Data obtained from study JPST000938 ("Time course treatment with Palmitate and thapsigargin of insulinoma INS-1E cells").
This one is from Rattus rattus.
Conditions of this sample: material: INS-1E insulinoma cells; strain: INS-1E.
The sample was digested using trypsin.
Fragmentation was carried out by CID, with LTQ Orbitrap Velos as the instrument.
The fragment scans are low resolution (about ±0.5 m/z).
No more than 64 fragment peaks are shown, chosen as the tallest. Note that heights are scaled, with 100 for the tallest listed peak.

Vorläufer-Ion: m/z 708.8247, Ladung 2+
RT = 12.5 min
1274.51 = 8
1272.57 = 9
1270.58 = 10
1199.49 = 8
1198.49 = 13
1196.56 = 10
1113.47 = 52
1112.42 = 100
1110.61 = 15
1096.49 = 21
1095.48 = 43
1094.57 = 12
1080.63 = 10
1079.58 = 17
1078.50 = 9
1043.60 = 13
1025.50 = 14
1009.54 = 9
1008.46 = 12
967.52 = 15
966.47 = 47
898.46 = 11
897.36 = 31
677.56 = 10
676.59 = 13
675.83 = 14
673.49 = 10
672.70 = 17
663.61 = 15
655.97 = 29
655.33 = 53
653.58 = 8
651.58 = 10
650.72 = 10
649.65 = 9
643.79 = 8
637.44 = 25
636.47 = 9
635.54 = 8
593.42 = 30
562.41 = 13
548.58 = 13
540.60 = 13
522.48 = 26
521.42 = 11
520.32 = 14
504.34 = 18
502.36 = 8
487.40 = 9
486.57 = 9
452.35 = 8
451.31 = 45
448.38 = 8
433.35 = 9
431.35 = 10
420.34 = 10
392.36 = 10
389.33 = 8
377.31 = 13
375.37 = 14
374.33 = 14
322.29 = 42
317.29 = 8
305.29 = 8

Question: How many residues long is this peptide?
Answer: 9 residues in total.

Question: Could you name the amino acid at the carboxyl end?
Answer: Arginine, written R.

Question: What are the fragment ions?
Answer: 305.29 y2-NH3, 322.29 y2, 392.36 b1, 451.31 y3, 452.35 y3 isotope, 502.36 b2-H2O, 520.32 b2, 897.36 y7, 898.46 y7 isotope, 966.47 b6, 967.52 b6 isotope, 1008.46 y8-NH3, 1009.54 y8-NH3 isotope, 1025.50 y8, 1078.50 b7-NH3, 1095.48 b7, 1096.49 b7 isotope

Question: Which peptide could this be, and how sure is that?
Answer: (itraq8)-SQGC(cam)NDEFR
Match confidence: 0.99

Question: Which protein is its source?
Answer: N-alpha-acetyltransferase 25, NatB auxiliary subunit (Naa25, Q6QI44, Rattus norvegicus), residues 336 to 344.